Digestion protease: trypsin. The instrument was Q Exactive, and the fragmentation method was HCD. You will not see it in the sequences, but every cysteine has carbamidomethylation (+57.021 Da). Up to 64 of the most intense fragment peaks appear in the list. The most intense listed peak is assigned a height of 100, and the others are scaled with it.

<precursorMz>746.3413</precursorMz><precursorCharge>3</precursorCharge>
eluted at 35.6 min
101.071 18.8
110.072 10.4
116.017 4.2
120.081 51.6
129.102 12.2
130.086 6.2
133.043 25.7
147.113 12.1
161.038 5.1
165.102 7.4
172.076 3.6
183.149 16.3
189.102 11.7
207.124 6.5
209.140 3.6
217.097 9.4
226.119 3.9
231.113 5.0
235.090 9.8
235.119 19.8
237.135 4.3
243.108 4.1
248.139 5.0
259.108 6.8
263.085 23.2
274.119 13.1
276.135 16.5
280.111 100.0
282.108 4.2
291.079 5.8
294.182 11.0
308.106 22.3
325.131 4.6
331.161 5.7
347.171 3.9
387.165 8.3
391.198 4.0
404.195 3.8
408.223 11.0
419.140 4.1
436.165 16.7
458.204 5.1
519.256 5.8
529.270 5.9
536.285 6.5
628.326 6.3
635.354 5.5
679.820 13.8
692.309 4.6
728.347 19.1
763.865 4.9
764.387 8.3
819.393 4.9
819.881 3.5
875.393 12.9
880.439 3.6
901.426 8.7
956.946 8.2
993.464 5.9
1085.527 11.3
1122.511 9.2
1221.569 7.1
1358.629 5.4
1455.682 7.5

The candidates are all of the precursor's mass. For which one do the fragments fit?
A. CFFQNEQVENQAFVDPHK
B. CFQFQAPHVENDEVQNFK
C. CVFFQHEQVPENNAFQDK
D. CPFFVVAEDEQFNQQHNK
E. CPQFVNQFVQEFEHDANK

CFQFQAPHVENDEVQNFK, option B. Matched b and y fragment ions: 2 for A, 17 for B, 1 for C, 1 for D and 1 for E.

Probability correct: 99%
Ion assignments: y1 at 147.113; y2 at 294.182; y3 at 408.223; y4 at 536.285; y5 at 635.354; y6 at 764.387; y8 at 993.464; y9 at 1122.511; y10 at 1221.569; y11 at 1358.629; y11 2+ at 679.820; y12 at 1455.682; y12 2+ at 728.347; y13 2+ at 763.865; y15 2+ at 901.426; b2 at 308.106; b3 at 436.165; y1-H2O at 129.102; y1-NH3 at 130.086; y3-NH3 at 391.198; y4-NH3 at 519.256; y16-NH3 2+ at 956.946; b3-NH3 at 419.140; a1 at 133.043; a2 at 280.111; int(PH-CO) at 207.124; int(HV-CO) at 209.140; int(PH) at 235.119; int(HV) at 237.135; int(QN) at 243.108; int(FQ-CO) at 248.139; int(FQ) at 276.135; int(FQA) at 347.171; int(QFQ) at 404.195; imm(Q) at 101.071; imm(H) at 110.072; imm(F) at 120.081